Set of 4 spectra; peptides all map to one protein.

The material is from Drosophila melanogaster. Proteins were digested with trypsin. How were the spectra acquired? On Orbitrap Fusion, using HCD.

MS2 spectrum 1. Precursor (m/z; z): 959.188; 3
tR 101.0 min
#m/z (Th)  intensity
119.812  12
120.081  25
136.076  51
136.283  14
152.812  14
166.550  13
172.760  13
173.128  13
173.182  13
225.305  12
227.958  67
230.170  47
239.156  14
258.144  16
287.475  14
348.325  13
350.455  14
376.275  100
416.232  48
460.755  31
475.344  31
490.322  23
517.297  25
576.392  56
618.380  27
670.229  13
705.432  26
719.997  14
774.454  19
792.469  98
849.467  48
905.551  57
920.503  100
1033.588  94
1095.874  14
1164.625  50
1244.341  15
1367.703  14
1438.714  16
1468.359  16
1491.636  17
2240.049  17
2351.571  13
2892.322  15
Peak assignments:
ion	m/z
y1	376.28
y2	475.34
y3	576.39
y4	705.43
y5	792.47
y6	905.55
b2	490.32
b3	618.38
b6	849.47
b7	920.50
b8	1033.59
b9	1164.63
y5-H2O	774.45
GLS internal	258.14
immonium F	120.08
immonium Y	136.08
intact tag	230.17
Interpretation: (tmt)-FLQSSGALMGSEYGLSILSETVK(tmt) - confident, 99%

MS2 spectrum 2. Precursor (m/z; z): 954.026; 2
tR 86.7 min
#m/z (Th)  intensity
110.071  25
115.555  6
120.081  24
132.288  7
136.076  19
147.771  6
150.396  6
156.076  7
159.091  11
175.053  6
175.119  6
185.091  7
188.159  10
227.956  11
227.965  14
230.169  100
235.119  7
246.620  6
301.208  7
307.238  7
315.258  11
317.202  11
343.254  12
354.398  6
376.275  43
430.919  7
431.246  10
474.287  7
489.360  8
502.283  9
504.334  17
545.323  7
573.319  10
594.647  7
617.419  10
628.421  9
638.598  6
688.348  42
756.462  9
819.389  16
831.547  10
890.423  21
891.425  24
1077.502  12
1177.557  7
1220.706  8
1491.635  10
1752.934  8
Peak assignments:
ion	m/z
y1	376.28
y2	504.33
y3	617.42
y5	831.55
b1	317.20
b2	431.25
b3	502.28
b4	573.32
b5	688.35
b6	819.39
b7	890.42
b9	1177.56
a3	474.29
a4	545.32
immonium W	159.09
intact tag	230.17
Interpretation: (tmt)-SNAADMAWTLLQK(tmt) - confident, 99%

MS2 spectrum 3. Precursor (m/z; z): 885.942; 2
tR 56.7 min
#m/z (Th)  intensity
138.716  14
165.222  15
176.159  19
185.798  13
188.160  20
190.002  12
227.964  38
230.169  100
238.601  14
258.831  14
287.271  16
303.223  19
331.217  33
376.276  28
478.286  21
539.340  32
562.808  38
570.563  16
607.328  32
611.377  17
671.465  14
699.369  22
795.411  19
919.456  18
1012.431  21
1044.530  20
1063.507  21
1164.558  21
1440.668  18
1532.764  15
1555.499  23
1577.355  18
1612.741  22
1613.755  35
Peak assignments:
ion	m/z
y1	376.28
y2	539.34
y3	699.37
y5	919.46
y7	1063.51
y8	1164.56
y10	1440.67
b1	331.22
b2	478.29
b3	607.33
b5	795.41
a1	303.22
intact tag	230.17
Interpretation: (tmt)-TFETSGGYC(cam)YK(tmt) - confident, 99%

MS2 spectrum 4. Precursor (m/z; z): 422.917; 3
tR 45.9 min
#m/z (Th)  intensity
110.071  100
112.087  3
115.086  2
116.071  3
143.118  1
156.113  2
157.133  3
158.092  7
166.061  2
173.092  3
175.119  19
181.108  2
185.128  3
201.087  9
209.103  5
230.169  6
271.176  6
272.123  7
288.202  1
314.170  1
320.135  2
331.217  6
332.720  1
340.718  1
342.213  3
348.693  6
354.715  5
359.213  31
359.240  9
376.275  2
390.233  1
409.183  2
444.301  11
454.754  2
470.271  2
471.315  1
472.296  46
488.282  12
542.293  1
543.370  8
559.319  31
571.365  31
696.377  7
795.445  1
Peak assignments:
ion	m/z
y1	175.12
y2	288.20
y3	359.24
y4	488.28
y5	559.32
y6	696.38
y6^2+	348.69
y7	795.45
b1	359.21
b2	472.30
b3	571.37
b4^2+	354.72
b5^2+	390.23
b6^2+	454.75
y1-NH3	158.09
y2-NH3	271.18
y3-NH3	342.21
y4-H2O	470.27
y5-NH3	542.29
a1	331.22
a2	444.30
a3	543.37
AL-CO internal	157.13
AE-CO internal	173.09
HA-CO internal	181.11
AL internal	185.13
AE internal	201.09
HA internal	209.10
AEA internal	272.12
EAL internal	314.17
HAEA internal	409.18
immonium H	110.07
immonium R-NH3	112.09
intact tag	230.17
Interpretation: (tmt)-ELVHAEALR - confident, 99%

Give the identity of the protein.
Nuclear pore complex protein Nup160 homolog (Nup160, Q9VKJ3).

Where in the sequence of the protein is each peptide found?
TFETSGGYCYK (43-53), FLQSSGALMGSEYGLSILSETVK (658-680), ELVHAEALR (1155-1163), SNAADMAWTLLQK (1245-1257).

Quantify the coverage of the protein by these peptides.
56 of 1411 residues (4%).